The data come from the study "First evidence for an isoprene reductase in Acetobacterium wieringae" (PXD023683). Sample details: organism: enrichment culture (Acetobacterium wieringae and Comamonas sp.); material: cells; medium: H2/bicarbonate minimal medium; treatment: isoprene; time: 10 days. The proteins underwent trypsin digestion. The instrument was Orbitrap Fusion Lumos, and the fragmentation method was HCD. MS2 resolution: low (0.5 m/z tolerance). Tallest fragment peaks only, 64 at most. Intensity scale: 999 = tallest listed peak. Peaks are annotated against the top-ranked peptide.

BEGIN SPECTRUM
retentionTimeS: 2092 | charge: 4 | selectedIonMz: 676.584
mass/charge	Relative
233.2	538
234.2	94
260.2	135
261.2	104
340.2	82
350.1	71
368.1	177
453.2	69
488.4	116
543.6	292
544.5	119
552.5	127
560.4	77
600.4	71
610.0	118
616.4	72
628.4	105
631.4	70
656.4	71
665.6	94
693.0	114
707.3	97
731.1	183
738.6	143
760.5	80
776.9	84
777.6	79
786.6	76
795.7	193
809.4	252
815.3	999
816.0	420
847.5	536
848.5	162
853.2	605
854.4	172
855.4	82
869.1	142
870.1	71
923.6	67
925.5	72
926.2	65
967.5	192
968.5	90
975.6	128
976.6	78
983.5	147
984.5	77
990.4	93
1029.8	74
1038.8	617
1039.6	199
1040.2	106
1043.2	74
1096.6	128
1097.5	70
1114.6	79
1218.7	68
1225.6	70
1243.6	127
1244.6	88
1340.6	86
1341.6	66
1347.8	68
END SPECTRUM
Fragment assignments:
mz,ion
260.2,y2 +LK
560.4,y5 +SNV
631.4,y6 +A
760.5,y7 +E
847.5,y8 +S
975.6,y9 +K
488.4,y9^2
552.5,y10^2 +Q
1218.7,y11 +D
610.0,y11^2
1347.8,y12 +E
731.1,y13^2 +I
795.7,y14^2 +E
869.1,y15^2 +F
925.5,y16^2 +L
990.4,y17^2 +E
1038.8,y18^2 +P
693.0,y18^3
815.3,y21^3 +DDH
628.4,b5
967.5,b8 +PEL
1114.6,b9 +F
1243.6,b10 +E
786.6,y14-H2O^2
707.3,b6-H2O
1096.6,b9-H2O
1225.6,b10-H2O
233.2,a2
738.6,y19^3 or b19-H2O^3
853.2,b22^3 or y22^3
848.5,y8 M+1
968.5,b8 M+1
976.6,y9 M+1
1097.5,b9-H2O M+1
1244.6,b10 M+1
Candidate: FIDDHPELFEIEDQKSEASNVLK
Est. probability: 99%
Modified residues: none | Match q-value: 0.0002 | Neutral mass: 2702.307 Da